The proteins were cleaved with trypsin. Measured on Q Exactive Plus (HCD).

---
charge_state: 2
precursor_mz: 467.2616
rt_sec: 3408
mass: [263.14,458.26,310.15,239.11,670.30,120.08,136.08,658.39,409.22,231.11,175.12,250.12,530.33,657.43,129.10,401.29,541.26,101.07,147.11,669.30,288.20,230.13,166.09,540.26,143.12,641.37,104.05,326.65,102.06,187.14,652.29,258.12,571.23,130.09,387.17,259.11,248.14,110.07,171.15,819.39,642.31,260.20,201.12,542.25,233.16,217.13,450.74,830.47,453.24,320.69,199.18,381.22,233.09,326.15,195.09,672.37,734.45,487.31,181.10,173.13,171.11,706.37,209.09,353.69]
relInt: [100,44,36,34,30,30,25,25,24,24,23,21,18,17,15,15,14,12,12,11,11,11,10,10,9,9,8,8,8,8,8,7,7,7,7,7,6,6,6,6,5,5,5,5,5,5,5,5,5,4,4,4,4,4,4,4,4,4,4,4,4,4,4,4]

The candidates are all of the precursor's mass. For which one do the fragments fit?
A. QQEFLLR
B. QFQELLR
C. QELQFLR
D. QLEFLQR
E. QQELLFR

Option B.

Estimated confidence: 0.99
Fragment matches:
mz,ion
101.07,a1+
102.06,Imm-E
120.08,Imm-F
175.12,y1+
248.14,a2+
258.12,b2-H2O+
259.11,b2-NH3+
288.20,y2+
320.69,y5-H2O++
387.17,b3-NH3+
401.29,y3+
458.26,precursor-H2O++
530.33,y4+
658.39,y5+